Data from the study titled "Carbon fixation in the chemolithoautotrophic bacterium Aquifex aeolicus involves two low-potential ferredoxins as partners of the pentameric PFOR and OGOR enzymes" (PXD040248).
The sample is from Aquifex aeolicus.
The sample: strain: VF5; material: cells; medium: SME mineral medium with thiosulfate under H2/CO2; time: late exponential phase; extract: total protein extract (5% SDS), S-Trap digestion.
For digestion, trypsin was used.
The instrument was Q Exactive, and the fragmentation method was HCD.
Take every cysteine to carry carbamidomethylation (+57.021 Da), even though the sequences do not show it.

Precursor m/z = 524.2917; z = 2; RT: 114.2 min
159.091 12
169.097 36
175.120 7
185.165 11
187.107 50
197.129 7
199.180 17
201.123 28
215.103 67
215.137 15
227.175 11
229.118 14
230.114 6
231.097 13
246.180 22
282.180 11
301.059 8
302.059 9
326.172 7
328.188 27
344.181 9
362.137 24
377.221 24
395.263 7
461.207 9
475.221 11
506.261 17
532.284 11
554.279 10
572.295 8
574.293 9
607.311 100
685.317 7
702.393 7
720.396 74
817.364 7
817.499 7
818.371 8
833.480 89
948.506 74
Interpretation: VDLLTEMVK
Chance of being right: 99%
Alternative assignments: none in contention
Chemical formula: C46H82N10O15S | Calculated monoisotopic mass: 1046.5682 Da | Intensity explained: 80% | Cleavages seen: 7 of 8 | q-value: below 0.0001
Fragment matches: y2 (246.180); y3 (377.221); y4 (506.261); y5 (607.311); y6 (720.396); y7 (833.480); y8 (948.506); b2 (215.103); b3 (328.188); a2 (187.107); internal-LT-H2O (197.129); internal-LL-CO (199.180); internal-DL-CO (201.123); internal-LT (215.137); internal-LL (227.175); internal-DL (229.118); internal-TE (231.097); internal-LTE-H2O (326.172); internal-LTE (344.181); internal-TEM (362.137); internal-TEMV (461.207); internal-LTEM (475.221)